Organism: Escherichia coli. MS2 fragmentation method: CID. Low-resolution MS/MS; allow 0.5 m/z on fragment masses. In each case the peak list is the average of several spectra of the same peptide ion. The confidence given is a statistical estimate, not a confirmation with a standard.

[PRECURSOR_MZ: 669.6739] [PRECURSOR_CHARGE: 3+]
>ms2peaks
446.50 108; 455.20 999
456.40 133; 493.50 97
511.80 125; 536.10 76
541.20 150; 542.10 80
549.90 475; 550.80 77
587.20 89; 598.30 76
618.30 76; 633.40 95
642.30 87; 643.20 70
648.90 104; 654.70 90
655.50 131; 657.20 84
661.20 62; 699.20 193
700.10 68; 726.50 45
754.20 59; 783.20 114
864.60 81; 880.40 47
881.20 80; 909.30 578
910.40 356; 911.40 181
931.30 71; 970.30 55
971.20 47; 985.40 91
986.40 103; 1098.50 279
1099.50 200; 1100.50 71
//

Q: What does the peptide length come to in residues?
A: Length: 18 residues.

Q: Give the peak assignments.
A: y5 642.30, y6 699.20, y8 909.30, y8(2+) 455.20, y9(2+) 511.80, b5 541.20, b7 783.20, b9 985.40, b9(2+) 493.50, b10 1098.50, b10(2+) 549.90, b11(2+) 598.30, b12(2+) 654.70, y6 13C 700.10, y8 13C 910.40, b10 13C 1099.50

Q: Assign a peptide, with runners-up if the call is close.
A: KDLALNQAMIPLGSC(cam)TM(ox)K (confidence 0.99)

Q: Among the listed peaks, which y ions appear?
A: y5, y6, y8 and y9.

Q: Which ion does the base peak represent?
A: The peak at m/z 455.20 is the ion y8(2+), which here means the last 8 residues (PLGSCTMK), charge 2+.

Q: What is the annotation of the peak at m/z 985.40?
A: m/z 985.40 is identified as b9, representing the first 9 residues (KDLALNQAM), charge 1+.